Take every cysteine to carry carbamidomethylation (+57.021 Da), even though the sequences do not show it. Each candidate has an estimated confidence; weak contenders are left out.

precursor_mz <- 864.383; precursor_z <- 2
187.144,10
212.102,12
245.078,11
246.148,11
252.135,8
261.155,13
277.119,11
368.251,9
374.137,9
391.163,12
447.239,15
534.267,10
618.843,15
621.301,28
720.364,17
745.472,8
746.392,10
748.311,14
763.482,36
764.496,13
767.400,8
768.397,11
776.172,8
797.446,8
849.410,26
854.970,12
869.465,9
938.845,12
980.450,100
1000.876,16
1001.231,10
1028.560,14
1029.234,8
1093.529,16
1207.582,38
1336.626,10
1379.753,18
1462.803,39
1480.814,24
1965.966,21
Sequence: EDFENIMEVSSWGGK (prob. 0.99)
Mods: none
Calculated mass: 1726.7509 Da
Bond coverage: 11 of 14
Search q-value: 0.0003
Source protein: Replication factor C subunit 1 (Rfc1, P35601)
Position in protein: 1017-1031
Ion assignments: [(245.078, "b2"), (261.155, "y3"), (277.119, "int FE"), (374.137, "b3-H2O"), (391.163, "int FEN"), (447.239, "y4"), (534.267, "y5"), (621.301, "y6"), (720.364, "y7"), (748.311, "b6"), (849.410, "y8"), (980.450, "y9"), (1093.529, "y10"), (1207.582, "y11"), (1336.626, "y12")]

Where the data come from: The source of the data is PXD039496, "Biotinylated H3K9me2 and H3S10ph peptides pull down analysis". The biological source of the sample is Mus musculus. Conditions of this sample: strain: EGFP-SSC cell line; material: spermatogonial stem cell lysate; treatment: H3K9me2 peptide bait; time: 48 h differentiation co-culture; extract: biotin-streptavidin peptide pull-down, on-bead digest. For digestion, trypsin was used. Acquired on Orbitrap Fusion Lumos. Multiply charged fragments may be listed at their singly charged m/z, since the data were charge-deconvoluted.